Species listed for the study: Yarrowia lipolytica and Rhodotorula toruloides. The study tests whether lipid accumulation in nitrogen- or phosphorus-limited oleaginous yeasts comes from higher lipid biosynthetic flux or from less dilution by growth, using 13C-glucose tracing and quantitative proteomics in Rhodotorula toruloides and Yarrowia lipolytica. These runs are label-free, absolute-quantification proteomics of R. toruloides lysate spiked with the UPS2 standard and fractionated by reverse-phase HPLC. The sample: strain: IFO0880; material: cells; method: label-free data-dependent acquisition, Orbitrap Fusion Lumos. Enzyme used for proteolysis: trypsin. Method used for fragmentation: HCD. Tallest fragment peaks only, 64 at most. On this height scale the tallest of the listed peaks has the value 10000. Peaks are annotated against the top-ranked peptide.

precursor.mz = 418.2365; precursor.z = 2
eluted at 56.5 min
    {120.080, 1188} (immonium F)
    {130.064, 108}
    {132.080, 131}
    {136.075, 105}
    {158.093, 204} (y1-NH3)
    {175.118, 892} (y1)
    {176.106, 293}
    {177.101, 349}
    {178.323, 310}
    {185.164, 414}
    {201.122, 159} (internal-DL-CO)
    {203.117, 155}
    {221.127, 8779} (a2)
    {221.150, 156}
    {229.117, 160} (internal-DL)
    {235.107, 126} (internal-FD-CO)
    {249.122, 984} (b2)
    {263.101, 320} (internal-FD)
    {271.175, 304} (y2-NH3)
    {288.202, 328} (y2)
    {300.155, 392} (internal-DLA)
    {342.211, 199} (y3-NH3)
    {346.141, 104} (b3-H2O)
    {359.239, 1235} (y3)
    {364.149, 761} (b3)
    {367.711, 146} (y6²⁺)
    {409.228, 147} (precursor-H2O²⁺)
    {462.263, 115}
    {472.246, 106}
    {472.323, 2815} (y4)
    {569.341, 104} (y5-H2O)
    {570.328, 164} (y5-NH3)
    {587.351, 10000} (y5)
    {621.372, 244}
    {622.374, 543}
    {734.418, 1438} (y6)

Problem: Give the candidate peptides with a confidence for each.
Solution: TFDLAIR (99%)

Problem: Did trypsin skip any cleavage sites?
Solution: No missed sites.

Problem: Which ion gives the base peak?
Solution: The annotation at m/z 587.351 is y5, which stands for the last 5 residues (DLAIR), charge 1+.

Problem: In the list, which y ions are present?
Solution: y1, y2, y3, y4, y5 and y6.